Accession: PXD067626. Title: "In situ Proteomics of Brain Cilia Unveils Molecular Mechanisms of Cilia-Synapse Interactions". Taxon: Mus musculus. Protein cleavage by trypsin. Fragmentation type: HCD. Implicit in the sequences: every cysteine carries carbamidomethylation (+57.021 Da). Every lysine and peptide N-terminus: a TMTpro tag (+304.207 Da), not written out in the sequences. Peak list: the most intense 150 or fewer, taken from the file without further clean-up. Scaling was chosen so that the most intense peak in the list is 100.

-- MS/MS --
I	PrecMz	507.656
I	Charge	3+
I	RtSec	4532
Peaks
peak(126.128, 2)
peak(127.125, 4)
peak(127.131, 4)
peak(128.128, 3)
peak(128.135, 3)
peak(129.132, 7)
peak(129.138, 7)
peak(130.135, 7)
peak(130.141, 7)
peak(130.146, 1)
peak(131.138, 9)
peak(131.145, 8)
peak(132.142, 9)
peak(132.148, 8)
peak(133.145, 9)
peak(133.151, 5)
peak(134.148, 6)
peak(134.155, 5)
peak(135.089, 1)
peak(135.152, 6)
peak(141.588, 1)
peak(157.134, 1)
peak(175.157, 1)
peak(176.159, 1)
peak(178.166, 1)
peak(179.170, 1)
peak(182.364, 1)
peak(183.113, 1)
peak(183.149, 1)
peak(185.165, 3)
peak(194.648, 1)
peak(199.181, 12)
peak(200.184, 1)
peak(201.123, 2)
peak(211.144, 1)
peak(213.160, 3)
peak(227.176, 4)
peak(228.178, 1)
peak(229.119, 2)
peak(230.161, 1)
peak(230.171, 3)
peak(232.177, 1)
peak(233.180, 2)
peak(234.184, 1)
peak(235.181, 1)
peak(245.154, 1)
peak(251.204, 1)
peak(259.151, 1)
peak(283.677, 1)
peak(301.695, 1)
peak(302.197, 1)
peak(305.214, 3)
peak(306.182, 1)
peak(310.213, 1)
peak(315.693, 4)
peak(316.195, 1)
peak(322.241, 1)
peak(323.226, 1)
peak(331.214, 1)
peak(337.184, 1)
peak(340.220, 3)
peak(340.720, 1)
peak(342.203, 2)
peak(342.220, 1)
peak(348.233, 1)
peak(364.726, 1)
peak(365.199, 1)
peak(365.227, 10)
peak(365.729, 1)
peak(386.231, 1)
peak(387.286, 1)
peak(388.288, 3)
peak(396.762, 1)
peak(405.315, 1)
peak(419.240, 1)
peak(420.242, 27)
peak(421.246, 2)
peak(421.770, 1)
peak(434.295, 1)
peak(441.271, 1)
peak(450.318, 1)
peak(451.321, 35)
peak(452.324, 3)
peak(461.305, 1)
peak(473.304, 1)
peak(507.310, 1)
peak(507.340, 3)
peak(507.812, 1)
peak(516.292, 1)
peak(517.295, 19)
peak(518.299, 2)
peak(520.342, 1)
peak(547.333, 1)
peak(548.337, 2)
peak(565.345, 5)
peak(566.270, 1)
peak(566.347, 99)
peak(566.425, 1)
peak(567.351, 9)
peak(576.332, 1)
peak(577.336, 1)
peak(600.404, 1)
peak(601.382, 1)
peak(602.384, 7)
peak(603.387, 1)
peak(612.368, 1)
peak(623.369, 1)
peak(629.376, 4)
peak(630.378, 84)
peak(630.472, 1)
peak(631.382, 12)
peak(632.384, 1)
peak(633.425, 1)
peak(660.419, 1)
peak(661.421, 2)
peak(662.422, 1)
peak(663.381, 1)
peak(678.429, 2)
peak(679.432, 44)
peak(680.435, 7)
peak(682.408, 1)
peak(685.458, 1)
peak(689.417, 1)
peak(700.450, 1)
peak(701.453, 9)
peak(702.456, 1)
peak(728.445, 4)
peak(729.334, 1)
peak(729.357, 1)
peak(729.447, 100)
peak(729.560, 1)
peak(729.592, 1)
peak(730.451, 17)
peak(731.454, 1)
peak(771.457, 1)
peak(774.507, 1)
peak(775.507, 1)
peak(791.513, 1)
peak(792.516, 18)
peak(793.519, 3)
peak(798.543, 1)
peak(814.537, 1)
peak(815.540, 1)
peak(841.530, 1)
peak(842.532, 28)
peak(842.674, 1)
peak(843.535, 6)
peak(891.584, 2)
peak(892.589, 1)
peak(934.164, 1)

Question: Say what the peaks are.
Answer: 126.128 (reporter), 127.125 (reporter), 127.131 (reporter), 128.128 (reporter), 128.135 (reporter), 129.132 (reporter), 129.138 (reporter), 130.135 (reporter), 130.141 (reporter), 130.146 (reporter), 131.138 (reporter), 131.145 (reporter), 132.142 (reporter), 132.148 (reporter), 133.145 (reporter), 133.151 (reporter), 134.148 (reporter), 134.155 (reporter), 135.152 (reporter), 183.149 (internal-PL-CO), 185.165 (internal-LV-CO), 199.181 (internal-LL-CO), 200.184 (internal-LL-CO 13C), 201.123 (internal-LD-CO), 211.144 (internal-PL), 213.160 (internal-LV), 227.176 (internal-LL), 228.178 (internal-LL 13C), 229.119 (internal-LD), 283.677 (y2++), 305.214 (tag ion), 310.213 (internal-PLV), 331.214 (y3-H2O++), 340.220 (y3++), 340.720 (y3++ 13C), 342.203 (internal-LLD), 396.762 (y4++), 420.242 (b1), 421.246 (b1 13C), 434.295 (y1-NH3), 441.271 (internal-VLLD), 451.321 (y1), 452.324 (y1 13C), 517.295 (b2), 518.299 (b2 13C), 548.337 (y2-H2O), 566.347 (y2), 567.351 (y2 13C), 602.384 (a3), 603.387 (a3 13C), 612.368 (b3-H2O), 630.378 (b3), 631.382 (b3 13C), 632.384 (b3 13C2), 661.421 (y3-H2O), 662.422 (y3-H2O 13C), 679.432 (y3), 680.435 (y3 13C), 701.453 (a4), 702.456 (a4 13C), 729.447 (b4), 730.451 (b4 13C), 731.454 (b4 13C2), 774.507 (y4-H2O), 775.507 (y4-H2O 13C), 792.516 (y4), 793.519 (y4 13C), 814.537 (a5), 815.540 (a5 13C), 842.532 (b5), 843.535 (b5 13C), 891.584 (y5), 892.589 (y5 13C)

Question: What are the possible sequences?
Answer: DPLVLLDK
Confidence: 99%
Other contenders: none close

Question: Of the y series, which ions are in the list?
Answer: y1, y2, y3, y4 and y5.